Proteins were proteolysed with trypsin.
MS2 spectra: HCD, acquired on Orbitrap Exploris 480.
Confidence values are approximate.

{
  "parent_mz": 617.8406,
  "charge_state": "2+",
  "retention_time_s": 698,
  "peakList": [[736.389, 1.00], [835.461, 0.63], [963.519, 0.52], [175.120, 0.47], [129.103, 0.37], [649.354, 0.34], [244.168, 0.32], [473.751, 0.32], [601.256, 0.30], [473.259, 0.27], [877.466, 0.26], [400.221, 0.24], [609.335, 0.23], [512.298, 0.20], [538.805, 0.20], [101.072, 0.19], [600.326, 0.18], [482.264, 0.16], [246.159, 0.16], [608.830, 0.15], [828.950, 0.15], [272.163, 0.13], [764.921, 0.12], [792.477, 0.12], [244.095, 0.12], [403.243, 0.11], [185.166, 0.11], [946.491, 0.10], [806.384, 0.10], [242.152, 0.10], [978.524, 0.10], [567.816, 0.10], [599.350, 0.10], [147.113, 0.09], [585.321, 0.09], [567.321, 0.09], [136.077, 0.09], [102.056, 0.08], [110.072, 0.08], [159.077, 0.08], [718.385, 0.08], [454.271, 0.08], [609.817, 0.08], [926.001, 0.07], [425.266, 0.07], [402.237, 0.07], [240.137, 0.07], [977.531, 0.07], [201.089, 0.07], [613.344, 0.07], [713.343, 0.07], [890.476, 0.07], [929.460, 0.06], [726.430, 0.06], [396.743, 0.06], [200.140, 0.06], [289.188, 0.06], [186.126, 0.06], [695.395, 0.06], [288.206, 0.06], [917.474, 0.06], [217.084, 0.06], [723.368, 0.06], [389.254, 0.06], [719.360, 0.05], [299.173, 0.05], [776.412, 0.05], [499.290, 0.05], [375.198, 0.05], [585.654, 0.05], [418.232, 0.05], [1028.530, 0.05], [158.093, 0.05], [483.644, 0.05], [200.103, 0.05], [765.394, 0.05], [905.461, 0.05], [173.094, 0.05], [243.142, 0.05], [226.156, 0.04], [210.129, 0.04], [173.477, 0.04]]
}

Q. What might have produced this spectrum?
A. TGIQVSHSHIR (99%)

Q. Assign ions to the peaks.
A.
736.389,y6
835.461,y7
963.519,y8
175.120,y1
649.354,y5
244.168,a3
473.751,y8-NH3 2+
473.259,y8-H2O 2+
400.221,b4
609.335,prec-NH3 2+
512.298,y4
538.805,y9 2+
101.072,immonium Q
482.264,y8 2+
608.830,prec-H2O 2+
272.163,b3
946.491,y8-NH3
242.152,internal-IQ
567.321,y10 2+
110.072,immonium H
159.077,b2
718.385,y6-H2O
425.266,y3
929.460,b9-H2O
288.206,y2
719.360,y6-NH3
299.173,internal-GIQ
499.290,b5
418.232,y7 2+
158.093,y1-NH3

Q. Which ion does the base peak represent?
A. You are looking at y6 at m/z 736.389, which corresponds to the last 6 residues (SHSHIR), charge 1+.

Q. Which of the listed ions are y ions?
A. y1, y2, y3, y4, y5, y6, y7, y8, y9 and y10.

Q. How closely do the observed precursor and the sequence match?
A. m/z calculated: 617.8362. Resulting error: +7.1 ppm.

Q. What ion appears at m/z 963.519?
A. Identity of m/z 963.519: y8 - the last 8 residues (QVSHSHIR), charge 1+.